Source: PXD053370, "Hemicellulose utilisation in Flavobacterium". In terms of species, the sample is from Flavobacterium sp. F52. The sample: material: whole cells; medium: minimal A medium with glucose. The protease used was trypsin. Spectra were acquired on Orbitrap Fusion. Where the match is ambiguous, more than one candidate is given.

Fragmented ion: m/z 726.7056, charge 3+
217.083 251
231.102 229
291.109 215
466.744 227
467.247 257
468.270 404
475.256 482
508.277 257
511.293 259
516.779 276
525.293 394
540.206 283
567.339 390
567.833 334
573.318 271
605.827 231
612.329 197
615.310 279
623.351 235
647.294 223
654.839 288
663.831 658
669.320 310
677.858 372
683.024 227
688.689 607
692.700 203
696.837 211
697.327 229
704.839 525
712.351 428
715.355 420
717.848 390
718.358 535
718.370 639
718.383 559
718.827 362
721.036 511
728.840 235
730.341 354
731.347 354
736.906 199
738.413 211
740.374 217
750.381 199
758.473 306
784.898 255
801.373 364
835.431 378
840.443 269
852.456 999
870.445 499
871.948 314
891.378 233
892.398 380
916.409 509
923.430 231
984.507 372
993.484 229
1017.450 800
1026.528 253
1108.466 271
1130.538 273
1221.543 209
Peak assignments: {"615.310": "y5", "623.351": "b12-NH3^2", "688.689": "y19^3", "721.036": "precursor-NH3^3", "730.341": "y6", "801.373": "y7", "870.445": "y16^2", "916.409": "y8", "1017.450": "y9"}
Leading candidate: NPNLGEKIPVVTDADYSAFK
Probability correct: 90%
Mass error: -2.5 ppm; Share of listed intensity explained: 19%; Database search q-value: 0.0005; Residues the ladder does not order: P2-L4, G5-V11, Y16-K20